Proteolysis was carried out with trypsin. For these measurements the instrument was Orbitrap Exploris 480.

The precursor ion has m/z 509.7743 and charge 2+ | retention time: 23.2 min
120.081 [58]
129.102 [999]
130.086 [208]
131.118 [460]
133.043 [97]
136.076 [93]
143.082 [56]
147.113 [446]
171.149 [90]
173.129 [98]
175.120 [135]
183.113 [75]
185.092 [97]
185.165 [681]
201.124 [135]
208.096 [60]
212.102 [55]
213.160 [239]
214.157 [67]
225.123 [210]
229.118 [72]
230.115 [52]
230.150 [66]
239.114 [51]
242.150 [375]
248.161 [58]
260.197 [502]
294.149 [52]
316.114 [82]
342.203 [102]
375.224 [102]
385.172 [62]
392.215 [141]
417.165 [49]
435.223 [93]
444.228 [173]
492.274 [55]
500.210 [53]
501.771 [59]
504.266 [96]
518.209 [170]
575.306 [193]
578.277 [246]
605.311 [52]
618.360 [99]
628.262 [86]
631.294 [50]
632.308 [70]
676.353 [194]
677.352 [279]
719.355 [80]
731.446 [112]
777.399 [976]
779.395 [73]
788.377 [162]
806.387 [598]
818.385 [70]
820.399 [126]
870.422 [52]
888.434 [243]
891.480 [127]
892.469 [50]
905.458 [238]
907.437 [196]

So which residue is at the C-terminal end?
K, that is, lysine.

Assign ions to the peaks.
y1 +K 147.11, y2 +I 260.20, y3 +D 375.22, y4 +E 504.27, y5 +A 575.31, y6 +T 676.35, y7 +T 777.40, y8 +Q 905.46, b2 +IQ 242.15, y1-H2O 129.10, y1-NH3 130.09, y8-NH3 888.43, y8-H2O++ 444.23, b2-NH3 225.12, a2 214.16, AED internal 316.11, TAED internal 417.17

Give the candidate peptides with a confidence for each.
IQTTAEDIK
Confidence: 0.99
Close rivals: none found

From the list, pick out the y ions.
y1, y2, y3, y4, y5, y6, y7 and y8.

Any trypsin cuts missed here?
It has none.

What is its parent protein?
Apolipoprotein Ea (apoea, A0A8C4E134), residues 218 to 226.

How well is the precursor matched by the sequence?
The computed m/z is 509.7744; the error is therefore -0.2 ppm.